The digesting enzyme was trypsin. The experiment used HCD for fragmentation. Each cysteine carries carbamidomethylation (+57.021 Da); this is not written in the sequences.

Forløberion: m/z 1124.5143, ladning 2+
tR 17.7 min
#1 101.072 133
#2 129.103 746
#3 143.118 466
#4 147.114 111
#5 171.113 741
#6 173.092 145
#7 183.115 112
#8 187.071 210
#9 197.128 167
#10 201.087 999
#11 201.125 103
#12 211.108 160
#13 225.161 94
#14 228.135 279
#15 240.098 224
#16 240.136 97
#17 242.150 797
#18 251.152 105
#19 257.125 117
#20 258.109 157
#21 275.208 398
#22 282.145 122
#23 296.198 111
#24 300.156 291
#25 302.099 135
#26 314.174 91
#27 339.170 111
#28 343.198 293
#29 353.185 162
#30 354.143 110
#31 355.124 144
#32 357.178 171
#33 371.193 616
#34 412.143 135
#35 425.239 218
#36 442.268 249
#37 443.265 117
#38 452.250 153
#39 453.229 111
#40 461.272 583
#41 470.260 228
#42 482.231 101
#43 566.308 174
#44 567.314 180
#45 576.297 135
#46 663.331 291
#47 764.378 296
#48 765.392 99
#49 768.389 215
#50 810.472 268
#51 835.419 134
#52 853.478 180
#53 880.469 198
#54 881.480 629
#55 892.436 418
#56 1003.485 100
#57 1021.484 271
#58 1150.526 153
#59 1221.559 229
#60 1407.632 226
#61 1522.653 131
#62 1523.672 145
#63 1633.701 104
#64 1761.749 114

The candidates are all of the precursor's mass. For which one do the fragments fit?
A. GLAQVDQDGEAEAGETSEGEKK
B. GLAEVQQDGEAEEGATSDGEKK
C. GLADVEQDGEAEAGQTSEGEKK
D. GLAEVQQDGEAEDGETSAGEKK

GLAEVQQDGEAEEGATSDGEKK, option B.

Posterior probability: 99%
Peak assignments: 101.072 (imm. Q), 129.103 (y1-H2O+), 143.118 (a2+), 147.114 (y1+), 171.113 (b2+), 173.092 (internal AT), 187.071 (internal GE), 201.087 (internal AE), 228.135 (internal VQ), 240.098 (internal GEA-H2O), 242.150 (b3+), 257.125 (internal QQ), 258.109 (internal GEA), 275.208 (y2+), 282.145 (internal AEV-H2O), 300.156 (internal AEV), 302.099 (internal DGE), 314.174 (internal LAE), 343.198 (a4+), 353.185 (b4-H2O+), 357.178 (internal EVQ), 371.193 (b4+), 442.268 (a5+), 443.265 (y4-H2O+), 452.250 (b5-H2O+), 461.272 (y4+), 470.260 (b5+), 576.297 (y5+), 663.331 (y6+), 764.378 (y7+), 835.419 (y8+), 892.436 (y9+), 1021.484 (y10+), 1150.526 (y11+), 1221.559 (y12+), 1407.632 (y14+), 1522.653 (y15+), 1761.749 (y17-NH3+)